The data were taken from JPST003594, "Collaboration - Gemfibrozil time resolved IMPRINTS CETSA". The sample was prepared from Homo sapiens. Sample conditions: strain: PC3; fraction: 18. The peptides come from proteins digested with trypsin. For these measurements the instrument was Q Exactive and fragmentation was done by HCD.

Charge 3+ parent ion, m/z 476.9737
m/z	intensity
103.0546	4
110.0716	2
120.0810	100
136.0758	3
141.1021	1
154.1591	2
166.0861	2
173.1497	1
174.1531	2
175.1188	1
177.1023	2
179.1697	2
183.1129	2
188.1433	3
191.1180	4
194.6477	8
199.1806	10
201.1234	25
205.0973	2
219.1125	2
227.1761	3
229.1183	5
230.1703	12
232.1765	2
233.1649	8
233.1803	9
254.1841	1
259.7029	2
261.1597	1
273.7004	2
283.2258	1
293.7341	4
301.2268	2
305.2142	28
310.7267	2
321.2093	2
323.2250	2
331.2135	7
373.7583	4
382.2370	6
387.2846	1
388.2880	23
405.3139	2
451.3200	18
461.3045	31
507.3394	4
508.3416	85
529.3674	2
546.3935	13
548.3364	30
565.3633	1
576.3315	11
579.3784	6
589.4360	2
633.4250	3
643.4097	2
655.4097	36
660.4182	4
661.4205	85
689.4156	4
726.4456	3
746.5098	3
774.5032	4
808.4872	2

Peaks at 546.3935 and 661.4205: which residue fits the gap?
The gap amounts to 115.0270; the matching residue is aspartate (D) at residue mass 115.0269.

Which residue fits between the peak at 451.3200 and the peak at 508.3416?
The residue mass of glycine (G) is 57.0215, which matches the gap of 57.0216.

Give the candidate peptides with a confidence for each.
  LK[+304.2071]DLFGK[+304.2071] (90%)

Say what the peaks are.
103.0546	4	?
110.0716	2	?
120.0810	100	imm. F
136.0758	3	?
141.1021	1	?
154.1591	2	?
166.0861	2	?
173.1497	1	?
174.1531	2	?
175.1188	1	?
177.1023	2	internal FG-CO
179.1697	2	?
183.1129	2	?
188.1433	3	?
191.1180	4	?
194.6477	8	?
199.1806	10	?
201.1234	25	internal DL-CO
205.0973	2	internal FG
219.1125	2	?
227.1761	3	?
229.1183	5	internal DL
230.1703	12	?
232.1765	2	?
233.1649	8	internal LF-CO
233.1803	9	?
254.1841	1	?
259.7029	2	?
261.1597	1	internal LF
273.7004	2	b2²⁺
283.2258	1	?
293.7341	4	?
301.2268	2	?
305.2142	28	tag ion
310.7267	2	?
321.2093	2	?
323.2250	2	?
331.2135	7	b3²⁺
373.7583	4	?
382.2370	6	?
387.2846	1	?
388.2880	23	?
405.3139	2	?
451.3200	18	y1
461.3045	31	?
507.3394	4	?
508.3416	85	y2
529.3674	2	b2-NH3
546.3935	13	b2
548.3364	30	internal K[+304.2071]D
565.3633	1	?
576.3315	11	?
579.3784	6	?
589.4360	2	?
633.4250	3	a3
643.4097	2	b3-H2O
655.4097	36	y3
660.4182	4	?
661.4205	85	b3
689.4156	4	?
726.4456	3	?
746.5098	3	a4
774.5032	4	b4
808.4872	2	internal K[+304.2071]DLF

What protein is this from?
Polyadenylate-binding protein 1 (PABPC1, P11940), residues 207 to 213 (shared; other genes: 1).